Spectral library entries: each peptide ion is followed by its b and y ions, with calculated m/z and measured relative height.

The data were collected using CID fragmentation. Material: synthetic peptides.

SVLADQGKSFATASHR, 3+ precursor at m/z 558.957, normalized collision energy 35
175.12=5 <y1>,
187.11=3 <b2>,
200.11=3 <y3++>,
235.63=5 <y4++>,
286.15=10 <y5++>,
300.19=12 <b3>,
312.18=8 <y2>,
321.67=9 <y6++>,
371.23=19 <b4>,
395.20=15 <y7++>,
399.21=29 <y3>,
400.22=10 <b8++>,
438.72=8 <y8++>,
443.74=5 <b9++>,
470.25=45 <y4>,
486.26=12 <b5>,
502.77=3 <y9++>,
517.27=10 <b10++>,
531.28=28 <y10++>,
552.79=100 <b11++>,
571.29=62 <y5>,
595.31=3 <y11++>,
603.31=11 <b12++>,
614.31=20 <b6>,
638.83=4 <b13++>,
642.33=43 <y6>,
652.82=7 <y12++>,
671.34=8 <b7>,
682.35=3 <b14++>,
688.34=2 <y13++>,
744.88=4 <y14++>,
750.88=5 <b15++>,
789.40=11 <y7>,
799.43=7 <b8>,
876.43=20 <y8>,
886.46=21 <b9>,
1033.53=9 <b10>,
1061.55=2 <y10>,
1104.57=4 <b11>

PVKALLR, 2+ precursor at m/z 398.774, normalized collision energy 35
175.12=8 <y1>,
197.13=24 <b2>,
198.63=2 <b4++>,
288.20=4 <y2>,
300.71=21 <y5++>,
325.22=7 <b3>,
350.25=10 <y6++>,
472.32=48 <y4>,
509.34=2 <b5>,
600.42=100 <y5>,
622.43=4 <b6>,
699.49=8 <y6>

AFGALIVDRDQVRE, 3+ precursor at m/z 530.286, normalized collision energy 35
219.11=8 <b2>,
276.13=4 <b3>,
347.17=5 <b4>,
401.71=2 <y6++>,
403.23=1 <y3>,
459.23=4 <y7++>,
460.26=8 <b5>,
472.27=2 <b9++>,
508.76=13 <y8++>,
565.30=32 <y9++>,
573.34=4 <b6>,
621.84=20 <y10++>,
657.36=8 <y11++>,
672.41=2 <b7>,
685.87=100 <y12++>,
721.40=2 <b13++>,
759.41=5 <y13++>

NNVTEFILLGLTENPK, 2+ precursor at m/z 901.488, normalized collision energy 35
328.16=3 <b3>,
358.21=11 <y3>,
487.25=9 <y4>,
558.25=1 <b5>,
588.30=27 <y5>,
687.39=2 <y12++>,
701.38=22 <y6>,
705.32=4 <b6>,
737.91=2 <y13++>,
758.40=100 <y7>,
818.40=10 <b7>,
844.47=1 <y15++>,
871.49=28 <y8>,
931.49=15 <b8>,
984.57=26 <y9>,
1044.57=52 <b9>,
1097.66=10 <y10>,
1101.59=21 <b10>,
1214.68=23 <b11>,
1244.72=9 <y11>,
1315.73=12 <b12>,
1373.77=3 <y12>,
1444.77=8 <b13>,
1474.82=11 <y13>,
1558.81=20 <b14>,
1655.86=2 <b15>

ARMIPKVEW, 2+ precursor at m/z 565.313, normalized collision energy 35
205.10=12 <y1>,
228.15=3 <b2>,
285.17=1 <b5++>,
334.14=6 <y2>,
349.21=2 <b6++>,
359.19=5 <b3>,
398.75=14 <b7++>,
433.21=5 <y3>,
463.27=64 <b8++>,
472.27=100 <b4>,
529.79=2 <y8++>,
569.32=2 <b5>,
658.36=27 <y5>,
697.42=42 <b6>,
771.44=2 <y6>,
796.49=58 <b7>,
902.48=3 <y7>,
925.53=9 <b8>

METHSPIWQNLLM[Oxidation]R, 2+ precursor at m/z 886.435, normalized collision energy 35
322.15=2 <y2>,
435.24=3 <y3>,
499.20=10 <b4>,
548.32=3 <y4>,
586.23=40 <b5>,
593.82=1 <y9++>,
612.78=1 <b10++>,
637.34=5 <y10++>,
662.37=7 <y5>,
683.28=2 <b6>,
705.87=15 <y11++>,
725.86=3 <b12++>,
756.39=31 <y12++>,
790.42=14 <y6>,
796.37=12 <b7>,
799.38=2 <b13++>,
820.91=3 <y13++>,
976.50=18 <y7>,
982.45=7 <b8>,
1089.59=3 <y8>,
1110.50=6 <b9>,
1186.64=100 <y9>,
1224.55=4 <b10>,
1273.67=37 <y10>,
1337.63=5 <b11>,
1410.73=1 <y11>,
1450.71=4 <b12>,
1597.75=3 <b13>

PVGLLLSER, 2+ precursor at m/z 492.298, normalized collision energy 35
175.12=3 <y1>,
197.13=19 <b2>,
254.15=11 <b3>,
304.16=3 <y2>,
367.23=19 <b4>,
391.19=19 <y3>,
443.77=2 <y8++>,
480.32=21 <b5>,
504.28=35 <y4>,
593.40=12 <b6>,
617.36=50 <y5>,
680.43=5 <b7>,
730.45=7 <y6>,
787.47=100 <y7>,
809.48=2 <b8>,
886.54=9 <y8>

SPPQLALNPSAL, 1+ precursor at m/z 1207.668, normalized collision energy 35
387.22=2 <y4>,
410.20=4 <b4>,
501.27=2 <y5>,
523.29=10 <b5>,
594.32=14 <b6>,
614.35=1 <y6>,
685.39=2 <y7>,
707.41=45 <b7>,
798.47=6 <y8>,
821.45=100 <b8>,
918.50=7 <b9>,
1005.54=12 <b10>,
1023.58=35 <y10>,
1076.57=87 <b11>,
1120.64=6 <y11>

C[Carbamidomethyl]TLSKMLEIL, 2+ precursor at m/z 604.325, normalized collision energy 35
245.19=14 <y2>,
262.09=4 <b2>,
374.23=14 <y3>,
375.17=3 <b3>,
462.20=4 <b4>,
473.79=20 <y8++>,
482.24=22 <b8++>,
487.31=4 <y4>,
524.31=19 <y9++>,
538.78=100 <b9++>,
590.30=6 <b5>,
618.35=1 <y5>,
721.34=4 <b6>,
746.45=2 <y6>,
833.48=7 <y7>,
834.42=15 <b7>,
946.56=8 <y8>,
963.46=43 <b8>,
1076.55=7 <b9>

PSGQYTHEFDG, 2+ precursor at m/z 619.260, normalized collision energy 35
191.07=2 <y2>,
242.11=2 <b3>,
302.62=1 <y5++>,
338.13=6 <y3>,
353.15=1 <y6++>,
370.17=8 <b4>,
386.17=4 <b7++>,
450.70=25 <b8++>,
467.18=5 <y4>,
524.23=38 <b9++>,
527.22=4 <y9++>,
533.24=10 <b5>,
570.73=4 <y10++>,
581.74=100 <b10++>,
604.24=21 <y5>,
634.28=4 <b6>,
705.28=14 <y6>,
771.34=15 <b7>,
868.35=14 <y7>,
900.38=17 <b8>,
996.41=2 <y8>,
1047.45=6 <b9>,
1053.43=12 <y9>,
1140.46=11 <y10>

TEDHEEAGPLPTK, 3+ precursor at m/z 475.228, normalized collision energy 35
147.11=2 <y1>,
229.65=3 <y4++>,
231.10=11 <b2>,
242.10=1 <b4++>,
248.16=3 <y2>,
278.18=25 <y5++>,
306.62=17 <b5++>,
342.21=6 <y7++>,
345.21=28 <y3>,
346.12=7 <b3>,
371.14=14 <b6++>,
406.66=13 <b7++>,
435.17=11 <b8++>,
458.30=15 <y4>,
483.18=4 <b4>,
483.69=6 <b9++>,
540.24=11 <b10++>,
555.35=41 <y5>,
588.76=10 <b11++>,
597.29=100 <y11++>,
612.37=31 <y6>,
639.29=6 <b12++>,
661.81=20 <y12++>,
683.41=15 <y7>,
741.27=7 <b6>,
812.45=10 <y8>,
869.33=9 <b8>